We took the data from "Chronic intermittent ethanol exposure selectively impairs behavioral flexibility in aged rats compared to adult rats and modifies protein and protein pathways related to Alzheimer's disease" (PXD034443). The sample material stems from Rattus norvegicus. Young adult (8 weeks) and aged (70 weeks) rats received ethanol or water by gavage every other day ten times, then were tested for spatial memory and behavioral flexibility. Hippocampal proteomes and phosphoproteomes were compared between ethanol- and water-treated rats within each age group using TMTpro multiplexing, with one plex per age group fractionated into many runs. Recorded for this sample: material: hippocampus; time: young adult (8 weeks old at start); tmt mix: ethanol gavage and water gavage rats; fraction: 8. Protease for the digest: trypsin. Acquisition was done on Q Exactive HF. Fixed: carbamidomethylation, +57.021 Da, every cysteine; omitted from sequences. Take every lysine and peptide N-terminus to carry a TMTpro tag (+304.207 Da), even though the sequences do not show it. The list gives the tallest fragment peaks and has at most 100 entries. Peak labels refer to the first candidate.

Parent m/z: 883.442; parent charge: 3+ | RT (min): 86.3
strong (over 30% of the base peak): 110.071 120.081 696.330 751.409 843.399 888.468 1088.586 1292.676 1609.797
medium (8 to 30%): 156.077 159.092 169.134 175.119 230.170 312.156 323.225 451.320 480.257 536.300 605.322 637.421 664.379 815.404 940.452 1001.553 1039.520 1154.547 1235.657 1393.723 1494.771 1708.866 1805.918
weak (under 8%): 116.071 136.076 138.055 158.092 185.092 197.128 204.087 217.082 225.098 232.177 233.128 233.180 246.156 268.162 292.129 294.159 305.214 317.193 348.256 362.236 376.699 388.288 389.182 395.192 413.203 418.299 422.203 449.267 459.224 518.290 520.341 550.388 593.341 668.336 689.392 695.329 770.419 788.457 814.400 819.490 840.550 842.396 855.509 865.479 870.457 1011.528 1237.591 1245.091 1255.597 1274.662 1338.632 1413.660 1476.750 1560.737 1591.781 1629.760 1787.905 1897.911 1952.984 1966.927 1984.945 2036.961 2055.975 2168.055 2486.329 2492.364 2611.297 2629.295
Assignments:
843.399 → b5
888.468 → y8
120.081 → Imm-F
696.330 → b4
751.409 → y7
1292.676 → y12
1088.586 → y10
110.071 → Imm-H
1609.797 → y15
1494.771 → y14
1393.723 → y13
1805.918 → y17
815.404 → a5
312.156 → internal-PVD
1039.520 → b7
1001.553 → y9
1235.657 → y11
1154.547 → b8
664.379 → y6
169.134 → internal-PV-CO
940.452 → b6
175.119 → y1
480.257 → y4
1708.866 → y16
536.300 → b3
668.336 → a4
593.341 → y5
305.214 → intact tag
136.076 → Imm-Y
870.457 → y8-H2O
1255.597 → b9
1338.632 → b10-H2O
197.128 → internal-PV
1787.905 → y17-H2O
1591.781 → y15-H2O
317.193 → y3
1413.660 → b11
413.203 → internal-PVDT
1011.528 → a7
449.267 → b2
1984.945 → b16
1897.911 → b15
1274.662 → y12-H2O
217.082 → internal-DT
1560.737 → b12
225.098 → internal-HS
518.290 → b3-H2O
1952.984 → y18
459.224 → internal-FPVD
292.129 → internal-GFS
1629.760 → b13-H2O
1476.750 → y14-H2O
362.236 → b1
246.156 → y2
1966.927 → b16-H2O
158.092 → y1-NH3
2055.975 → b17
Sequence: GSSCFPVDTTGFSLHSAIYAAR
P(correct): 0.99
Modifications: only the fixed ones; Elemental formula: C111[13C]7H179N29[15N]2O36S; Matched intensity: 79%; Bond coverage: 21 of 21; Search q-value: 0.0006; Precursor neutral mass: 2647.304 Da; Order taken from the database: none